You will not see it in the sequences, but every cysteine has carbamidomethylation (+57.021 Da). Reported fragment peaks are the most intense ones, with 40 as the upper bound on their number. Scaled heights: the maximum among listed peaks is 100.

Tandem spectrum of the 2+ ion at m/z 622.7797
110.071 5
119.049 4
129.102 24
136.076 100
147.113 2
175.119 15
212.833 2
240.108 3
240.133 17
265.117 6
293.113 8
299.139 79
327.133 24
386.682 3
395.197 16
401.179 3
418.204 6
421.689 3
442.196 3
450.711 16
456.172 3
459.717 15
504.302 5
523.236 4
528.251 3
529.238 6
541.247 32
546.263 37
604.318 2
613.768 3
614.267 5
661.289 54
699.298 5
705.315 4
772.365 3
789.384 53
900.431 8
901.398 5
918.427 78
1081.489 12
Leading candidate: YYEKDQNER
P(correct): 99%
Modifications: none
Calculated mass: 1243.5469 Da
Error: -1.7 ppm
Bonds covered: 7 of 8
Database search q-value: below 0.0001
From protein: Ephrin type-A receptor 4 (Epha4, Q03137)
Protein's organism: Mus musculus
Precursor neutral mass: 1243.545 Da
Labelled peaks: 175.12 (y1) | 418.20 (y3) | 546.26 (y4) | 661.29 (y5) | 789.38 (y6) | 395.20 (y6 2+) | 918.43 (y7) | 459.72 (y7 2+) | 1081.49 (y8) | 541.25 (y8 2+) | 327.13 (b2) | 456.17 (b3) | 699.30 (b5) | 401.18 (y3-NH3) | 528.25 (y4-H2O) | 529.24 (y4-NH3) | 772.37 (y6-NH3) | 386.68 (y6-NH3 2+) | 901.40 (y7-NH3) | 450.71 (y7-H2O 2+) | 299.14 (a2) | 614.27 (parent-NH3 2+) | 265.12 (int. YE-CO) | 293.11 (int. YE) | 136.08 (Y immonium)

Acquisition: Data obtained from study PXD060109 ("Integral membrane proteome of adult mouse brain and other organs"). The sample material stems from Mus musculus. Experimental condition: genotype: wild type; material: forebrain; extract: integral membrane fraction (carbonate-extracted); time: adult. The protease used was trypsin.